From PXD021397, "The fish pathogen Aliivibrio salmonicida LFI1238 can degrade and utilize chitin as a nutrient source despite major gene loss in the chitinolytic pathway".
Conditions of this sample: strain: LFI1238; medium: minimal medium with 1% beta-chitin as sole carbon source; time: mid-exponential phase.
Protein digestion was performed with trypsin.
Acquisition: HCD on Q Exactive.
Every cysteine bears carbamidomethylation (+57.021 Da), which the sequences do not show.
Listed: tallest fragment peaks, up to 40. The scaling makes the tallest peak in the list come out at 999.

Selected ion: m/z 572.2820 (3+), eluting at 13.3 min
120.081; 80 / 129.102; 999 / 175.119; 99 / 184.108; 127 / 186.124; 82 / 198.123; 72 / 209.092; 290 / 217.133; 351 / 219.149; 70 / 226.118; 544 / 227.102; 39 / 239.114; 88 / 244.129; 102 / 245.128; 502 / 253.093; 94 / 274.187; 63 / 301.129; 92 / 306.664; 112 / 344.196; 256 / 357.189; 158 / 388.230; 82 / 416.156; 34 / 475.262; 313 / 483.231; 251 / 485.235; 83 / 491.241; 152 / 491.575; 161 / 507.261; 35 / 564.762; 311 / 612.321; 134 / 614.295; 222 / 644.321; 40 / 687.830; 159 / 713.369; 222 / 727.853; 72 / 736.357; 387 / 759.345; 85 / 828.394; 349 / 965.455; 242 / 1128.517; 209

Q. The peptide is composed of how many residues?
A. Residues: 15.

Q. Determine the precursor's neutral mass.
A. 1713.824 Da, where the mass equals 3 times (m/z − 1.00728).

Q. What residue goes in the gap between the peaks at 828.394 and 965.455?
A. The residue matching the gap of 137.061 is histidine (H), residue mass 137.059.

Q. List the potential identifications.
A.
1. DKPFVYHDTHSGVGR	0.99

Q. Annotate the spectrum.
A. {"imm F": 120.081, "y1": 175.119, "internal PF-CO": 217.133, "b2-H2O": 226.118, "b2-NH3": 227.102, "internal TH": 239.114, "b2": 244.129, "internal PF": 245.128, "internal HD": 253.093, "internal YH": 301.129, "y6 2+": 306.664, "internal PFV": 344.196, "y7 2+": 357.189, "y4": 388.230, "internal YHD": 416.156, "y5": 475.262, "y9 2+": 483.231, "y13 3+": 491.241, "y13 3+ isotope": 491.575, "internal PFVY": 507.261, "y10 2+": 564.762, "y6": 612.321, "y11 2+": 614.295, "internal PFVYH": 644.321, "y12 2+": 687.830, "y7": 713.369, "y13 2+": 736.357, "internal PFVYHD": 759.345, "y8": 828.394, "y9": 965.455, "y10": 1128.517}